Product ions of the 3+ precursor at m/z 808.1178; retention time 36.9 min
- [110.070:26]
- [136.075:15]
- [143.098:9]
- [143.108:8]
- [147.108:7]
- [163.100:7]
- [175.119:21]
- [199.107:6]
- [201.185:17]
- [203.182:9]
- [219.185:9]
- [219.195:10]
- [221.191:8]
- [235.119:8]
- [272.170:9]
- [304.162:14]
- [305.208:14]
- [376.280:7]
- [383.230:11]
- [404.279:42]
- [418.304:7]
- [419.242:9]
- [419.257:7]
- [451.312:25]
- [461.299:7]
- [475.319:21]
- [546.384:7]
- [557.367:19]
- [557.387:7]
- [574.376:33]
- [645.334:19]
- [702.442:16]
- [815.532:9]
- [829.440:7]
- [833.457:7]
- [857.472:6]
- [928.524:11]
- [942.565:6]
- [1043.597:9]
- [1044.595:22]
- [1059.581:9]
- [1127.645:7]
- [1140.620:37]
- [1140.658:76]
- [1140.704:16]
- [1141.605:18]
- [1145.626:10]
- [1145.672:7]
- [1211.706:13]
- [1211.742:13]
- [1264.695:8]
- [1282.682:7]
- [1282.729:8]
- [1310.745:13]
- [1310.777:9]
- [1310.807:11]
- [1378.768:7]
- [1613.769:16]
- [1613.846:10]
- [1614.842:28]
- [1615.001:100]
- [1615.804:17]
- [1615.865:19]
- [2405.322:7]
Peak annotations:
* 110.070 = immonium H
* 175.119 = y1
* 376.280 = a1
* 383.230 = int(PTLA)
* 404.279 = b1
* 419.242 = y3
* 475.319 = b2
* 546.384 = a3
* 574.376 = b3
* 645.334 = y5
* 702.442 = b4
* 815.532 = b5
* 1043.597 = y9
* 1044.595 = b7
* 1127.645 = b8-18
* 1140.658 = y10
* 1145.626 = b8
* 1264.695 = b9-18
* 1282.729 = b9
* 1378.768 = y12
Match: (itraq8)-VAVQLNDTHPTLAIPELMR, almost certain
Mods: an iTRAQ 8-plex tag on the N-terminus | Mass error: -1.7 ppm | Share of listed intensity explained: 38% | Bonds covered: 12 of 18 | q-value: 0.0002 | Neutral mass: 2421.332 Da | Order taken from the database: N6-D7, T11-I14, P15-E16, L17-M18

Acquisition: Sample origin: Arachis hypogaea. Conditions of this sample: run type: fraction series; material: shell; extract: high-pH reversed-phase peptide fraction; itraq channels: mixed treatment conditions. Digest: trypsin. The experiment used TripleTOF 5600 as its mass spectrometer.